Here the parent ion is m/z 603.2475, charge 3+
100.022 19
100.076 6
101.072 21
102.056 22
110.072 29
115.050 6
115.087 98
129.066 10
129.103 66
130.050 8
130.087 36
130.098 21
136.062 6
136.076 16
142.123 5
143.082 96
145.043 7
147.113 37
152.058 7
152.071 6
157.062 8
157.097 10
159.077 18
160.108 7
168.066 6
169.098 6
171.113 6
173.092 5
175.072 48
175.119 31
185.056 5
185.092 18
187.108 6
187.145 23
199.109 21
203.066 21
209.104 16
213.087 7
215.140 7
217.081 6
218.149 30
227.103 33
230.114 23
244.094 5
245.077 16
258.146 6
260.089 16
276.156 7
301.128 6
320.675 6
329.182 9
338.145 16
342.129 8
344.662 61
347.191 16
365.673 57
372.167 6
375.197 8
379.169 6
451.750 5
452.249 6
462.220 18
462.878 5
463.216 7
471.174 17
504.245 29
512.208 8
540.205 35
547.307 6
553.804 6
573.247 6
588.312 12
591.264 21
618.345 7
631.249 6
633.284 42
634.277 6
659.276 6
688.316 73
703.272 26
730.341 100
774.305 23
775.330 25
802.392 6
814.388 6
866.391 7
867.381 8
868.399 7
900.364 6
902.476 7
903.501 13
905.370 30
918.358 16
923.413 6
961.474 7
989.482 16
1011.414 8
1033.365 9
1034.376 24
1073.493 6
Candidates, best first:
1. DSEAHYASGDSPEDEAK [near certain, 99%]
Mods: none
Precursor mass error: +1.5 ppm
Backbone bonds with an ion: 11 of 16
From protein: Protein disks lost (dlt, Q8T626)
Location: 1206-1222
Identified fragments: imm E (102.06); imm H (110.07); y1-H2O (129.10); y1-NH3 (130.09); imm Y (136.08); y1 (147.11); a2 (175.07); b2-H2O (185.06); b2 (203.07); y2 (218.15); internal SGD (260.09); y3-H2O (329.18); internal EAH (338.15); internal PED (342.13); y6++ (344.66); y3 (347.19); internal AHY (372.17); y7-H2O++ (379.17); y4 (462.22); internal PEDE (471.17); a5 (512.21); b5 (540.21); y5-H2O (573.25); y5 (591.26); y6 (688.32); b6 (703.27); b7 (774.31); b9 (918.36)

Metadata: The sample was obtained from Drosophila melanogaster. Cleavage enzyme: trypsin. The peptide ions were fragmented by HCD; the mass spectrometer was Q Exactive.